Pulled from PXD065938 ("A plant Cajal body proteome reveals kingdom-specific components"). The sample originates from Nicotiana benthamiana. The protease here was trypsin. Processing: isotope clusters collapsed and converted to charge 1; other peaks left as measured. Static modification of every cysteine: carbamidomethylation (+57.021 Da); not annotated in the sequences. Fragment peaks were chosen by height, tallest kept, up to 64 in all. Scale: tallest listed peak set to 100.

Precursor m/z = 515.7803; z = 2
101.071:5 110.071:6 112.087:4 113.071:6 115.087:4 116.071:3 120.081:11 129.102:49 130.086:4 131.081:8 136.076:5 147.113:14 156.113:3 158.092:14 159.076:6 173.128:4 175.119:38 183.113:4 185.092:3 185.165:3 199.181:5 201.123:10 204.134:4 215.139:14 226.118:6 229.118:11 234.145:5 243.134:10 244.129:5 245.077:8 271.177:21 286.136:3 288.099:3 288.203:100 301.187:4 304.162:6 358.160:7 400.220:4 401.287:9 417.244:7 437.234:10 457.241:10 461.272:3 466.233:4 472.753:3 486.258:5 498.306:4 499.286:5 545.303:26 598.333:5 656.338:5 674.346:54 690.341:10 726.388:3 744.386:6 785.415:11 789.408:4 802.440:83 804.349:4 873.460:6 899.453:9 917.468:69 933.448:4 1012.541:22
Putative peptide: LDKEQLER - secure
Cleavages seen: 7 of 7
Measured neutral mass: 1029.546 Da
Residues the ladder does not order: none
Identified fragments: y1 = 175.119, y2 = 304.162, y3 = 417.244, y4 = 545.303, y5 = 674.346, y6 = 802.440, y7 = 917.468, b2 = 229.118, b4 = 486.258, y1-NH3 = 158.092, y3-NH3 = 400.220, y5-H2O = 656.338, y6-NH3 = 785.415, y7-H2O = 899.453, a2 = 201.123, int(LE-CO) = 215.139, int(LE) = 243.134, int(DK) = 244.129, int(KEQL) = 499.286, immonium Q = 101.071, immonium R-NH3 = 112.087